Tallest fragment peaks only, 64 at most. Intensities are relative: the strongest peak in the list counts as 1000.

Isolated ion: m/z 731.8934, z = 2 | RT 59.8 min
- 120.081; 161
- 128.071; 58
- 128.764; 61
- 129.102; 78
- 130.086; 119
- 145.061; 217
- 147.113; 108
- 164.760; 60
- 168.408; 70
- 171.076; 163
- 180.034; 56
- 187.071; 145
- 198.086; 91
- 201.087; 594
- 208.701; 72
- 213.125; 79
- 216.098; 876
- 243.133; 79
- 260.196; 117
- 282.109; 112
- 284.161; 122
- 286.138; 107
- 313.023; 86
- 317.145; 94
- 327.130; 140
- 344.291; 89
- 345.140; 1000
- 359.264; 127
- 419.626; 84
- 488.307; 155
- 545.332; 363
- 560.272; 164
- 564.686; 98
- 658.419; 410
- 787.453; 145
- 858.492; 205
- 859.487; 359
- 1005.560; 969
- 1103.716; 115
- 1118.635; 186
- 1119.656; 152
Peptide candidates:
1. SGAEIFAELGEVIK | 99%
Chemical formula: C66H107N15O22
Calculated mass: 1461.7715 Da
Cleavages seen: 12 of 13
Source protein: Ketimine reductase mu-crystallin (CRYM, Q14894)
Fragment ions: {"y1+": 147.113, "y2+": 260.196, "y3+": 359.264, "y4+": 488.307, "y5+": 545.332, "y6+": 658.419, "y7+": 787.453, "y8+": 858.492, "y9+": 1005.560, "y10+": 1118.635, "b2+": 145.061, "b3+": 216.098, "b4+": 345.140, "y1-H2O+": 129.102, "y1-NH3+": 130.086, "b3-H2O+": 198.086, "b4-H2O+": 327.130, "a4+": 317.145, "int. GE": 187.071, "int. AE": 201.087, "int. EI": 243.133, "int. GEV": 286.138, "F immonium": 120.081}

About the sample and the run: Origin (species): Homo sapiens. How were the ions fragmented? By HCD.